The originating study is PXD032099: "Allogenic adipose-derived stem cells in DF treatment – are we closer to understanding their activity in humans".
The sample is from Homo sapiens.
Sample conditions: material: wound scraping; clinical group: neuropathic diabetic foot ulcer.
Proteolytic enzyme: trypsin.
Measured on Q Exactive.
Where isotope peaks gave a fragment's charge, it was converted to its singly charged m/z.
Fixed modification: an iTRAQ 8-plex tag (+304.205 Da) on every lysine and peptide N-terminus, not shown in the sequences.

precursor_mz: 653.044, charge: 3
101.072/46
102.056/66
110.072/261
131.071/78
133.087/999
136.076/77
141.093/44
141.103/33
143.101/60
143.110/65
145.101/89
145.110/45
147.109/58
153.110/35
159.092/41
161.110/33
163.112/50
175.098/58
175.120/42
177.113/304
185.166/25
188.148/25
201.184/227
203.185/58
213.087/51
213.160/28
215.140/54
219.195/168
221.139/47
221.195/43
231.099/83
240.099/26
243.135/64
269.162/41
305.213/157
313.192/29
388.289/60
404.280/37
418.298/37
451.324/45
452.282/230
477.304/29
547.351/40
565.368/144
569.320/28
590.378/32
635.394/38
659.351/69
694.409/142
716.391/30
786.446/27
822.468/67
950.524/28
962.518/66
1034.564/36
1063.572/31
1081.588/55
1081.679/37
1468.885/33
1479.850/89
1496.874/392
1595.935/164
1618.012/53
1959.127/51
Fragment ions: immonium Q (101.07) | y1-18 (102.06) | y2-18 (231.10) | cleaved tag (305.21) | b1 (452.28) | b2-18 (547.35) | b2 (565.37) | b3 (694.41) | b4 (822.47) | b5 (950.52) | a7 (1468.89) | b7-17 (1479.85) | b7 (1496.87) | b8 (1595.94)
Best hit: FLEQQNKVLET
Assignment confidence: confident, 99%
Monoisotopic mass: 1956.1142 Da
Intensity explained: 29%
Cleavages seen: 7 of 10
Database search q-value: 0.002
Measured neutral mass: 1956.110 Da